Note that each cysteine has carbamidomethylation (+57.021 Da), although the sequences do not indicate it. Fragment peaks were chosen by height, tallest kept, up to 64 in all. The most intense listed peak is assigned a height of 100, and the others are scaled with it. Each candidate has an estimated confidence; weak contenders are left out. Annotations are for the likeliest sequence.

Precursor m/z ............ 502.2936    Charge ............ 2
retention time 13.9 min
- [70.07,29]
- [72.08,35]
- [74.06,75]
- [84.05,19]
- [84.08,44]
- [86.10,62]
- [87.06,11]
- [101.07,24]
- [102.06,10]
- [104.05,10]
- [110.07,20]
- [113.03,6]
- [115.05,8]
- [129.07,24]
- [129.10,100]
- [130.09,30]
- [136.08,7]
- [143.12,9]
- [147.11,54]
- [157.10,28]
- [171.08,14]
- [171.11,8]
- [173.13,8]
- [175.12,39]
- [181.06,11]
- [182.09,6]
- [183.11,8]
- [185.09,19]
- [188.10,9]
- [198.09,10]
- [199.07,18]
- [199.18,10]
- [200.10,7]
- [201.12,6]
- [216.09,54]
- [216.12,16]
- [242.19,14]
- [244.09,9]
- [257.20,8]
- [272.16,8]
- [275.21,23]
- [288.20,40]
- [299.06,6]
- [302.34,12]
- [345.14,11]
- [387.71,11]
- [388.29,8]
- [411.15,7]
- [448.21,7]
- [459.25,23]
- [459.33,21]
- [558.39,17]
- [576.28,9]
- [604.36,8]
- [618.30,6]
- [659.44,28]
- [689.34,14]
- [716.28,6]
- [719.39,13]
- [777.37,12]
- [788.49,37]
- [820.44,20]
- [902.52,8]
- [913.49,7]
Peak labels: 72.08 = immonium V | 74.06 = a1+ | 84.05 = immonium E-H2O | 84.08 = immonium K-NH3 | 86.10 = immonium L/I | 87.06 = immonium N | 102.06 = immonium E | 129.10 = y1-H2O+ | 130.09 = y1-NH3+ | 143.12 = int. VA-CO | 147.11 = y1+ | 171.11 = int. VA | 173.13 = int. TV-CO | 183.11 = int. TV-H2O | 188.10 = a2+ | 198.09 = b2-H2O+ | 199.07 = b2-NH3+ | 201.12 = int. TV | 216.09 = b2+ | 242.19 = int. LK | 244.09 = int. NE | 257.20 = y2-H2O+ | 272.16 = int. TVA | 275.21 = y2+ | 345.14 = b3+ | 388.29 = y3+ | 459.33 = y4+ | 558.39 = y5+ | 659.44 = y6+ | 788.49 = y7+ | 902.52 = y8+
Putative IDs: {"TNETVALKK": "99%"}
Error: +1.7 ppm
Share of listed intensity explained: 61%
Protein match: Mitogen-activated protein kinase (QR46_3126, A0A132NS91)
Organism: Giardia duodenalis
Measured neutral mass: 1002.573 Da
Residues whose order the peaks leave open: none

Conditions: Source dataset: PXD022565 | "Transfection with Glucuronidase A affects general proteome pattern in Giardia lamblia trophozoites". The sample was taken from Giardia duodenalis assemblage B. The sample: strain: WBC6; material: trophozoites; genotype: wild type (untransfected); medium: modified TYI-S-33. The digestion used trypsin. Fragmentation by HCD; spectra measured on Q Exactive HF.